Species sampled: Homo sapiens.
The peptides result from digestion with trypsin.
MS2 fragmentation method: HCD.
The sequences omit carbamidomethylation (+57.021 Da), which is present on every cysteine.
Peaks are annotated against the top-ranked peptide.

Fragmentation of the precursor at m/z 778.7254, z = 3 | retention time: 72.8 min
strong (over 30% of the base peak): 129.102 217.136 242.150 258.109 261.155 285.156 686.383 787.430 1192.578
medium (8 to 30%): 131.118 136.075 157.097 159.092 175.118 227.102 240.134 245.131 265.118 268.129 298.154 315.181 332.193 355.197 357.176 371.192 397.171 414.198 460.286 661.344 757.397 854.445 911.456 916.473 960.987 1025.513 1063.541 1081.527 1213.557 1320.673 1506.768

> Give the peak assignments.
129.102 [a1], 157.097 [b1], 159.092 [W immonium], 227.102 [int PE], 258.109 [int QE], 261.155 [y2], 268.129 [b2-NH3], 285.156 [b2], 315.181 [int WK], 332.193 [y3], 355.197 [int PEK], 357.176 [int QEV], 397.171 [b3-NH3], 414.198 [b3], 460.286 [y4], 686.383 [y6], 787.430 [y7], 911.456 [y15++], 916.473 [y8], 960.987 [y16++], 1025.513 [y17++], 1063.541 [y9], 1192.578 [y10], 1320.673 [y11], 1506.768 [y12]

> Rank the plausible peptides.
(carb)-LQEVDSLWKEFETPEKANK, probability 0.99

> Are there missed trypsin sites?
2 skipped, after K9 and K16.

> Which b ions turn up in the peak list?
b1, b2 and b3.